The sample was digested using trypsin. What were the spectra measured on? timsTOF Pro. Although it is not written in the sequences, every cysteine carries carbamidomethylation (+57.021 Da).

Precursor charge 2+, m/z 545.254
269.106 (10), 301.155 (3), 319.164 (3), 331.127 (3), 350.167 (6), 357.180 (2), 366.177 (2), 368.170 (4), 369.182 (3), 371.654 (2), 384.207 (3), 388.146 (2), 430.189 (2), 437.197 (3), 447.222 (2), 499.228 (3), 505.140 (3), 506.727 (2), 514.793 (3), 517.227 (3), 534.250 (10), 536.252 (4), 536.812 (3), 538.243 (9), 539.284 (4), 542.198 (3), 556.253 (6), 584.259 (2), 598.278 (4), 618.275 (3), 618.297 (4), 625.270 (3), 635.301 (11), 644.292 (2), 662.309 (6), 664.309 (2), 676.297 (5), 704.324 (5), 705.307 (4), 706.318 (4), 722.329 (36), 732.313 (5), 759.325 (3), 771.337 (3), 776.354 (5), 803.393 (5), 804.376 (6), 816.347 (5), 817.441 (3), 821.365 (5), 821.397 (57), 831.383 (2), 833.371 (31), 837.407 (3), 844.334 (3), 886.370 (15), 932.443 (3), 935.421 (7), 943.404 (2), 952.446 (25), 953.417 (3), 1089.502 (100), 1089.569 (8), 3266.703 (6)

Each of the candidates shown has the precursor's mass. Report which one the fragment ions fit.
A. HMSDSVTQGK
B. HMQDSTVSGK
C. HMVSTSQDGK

HMVSTSQDGK, listed as C. Matched b and y ions by option: 5 for A, 5 for B and 13 for C.

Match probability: 99%
Matched peaks:
269.106: b2
301.155: y3-H2O
319.164: y3
350.167: b3-H2O
368.170: b3
388.146: int. SQDG
430.189: y4-NH3
437.197: b4-H2O
447.222: y4
517.227: y5-NH3
534.250: y5
536.252: prec-H2O++
538.243: b5-H2O
556.253: b5
618.275: y6-NH3
625.270: b6-H2O
635.301: y6
704.324: y7-H2O
705.307: y7-NH3
722.329: y7
771.337: b7
803.393: y8-H2O
804.376: y8-NH3
821.397: y8
886.370: b8
935.421: y9-NH3
943.404: b9
952.446: y9
1089.502: prec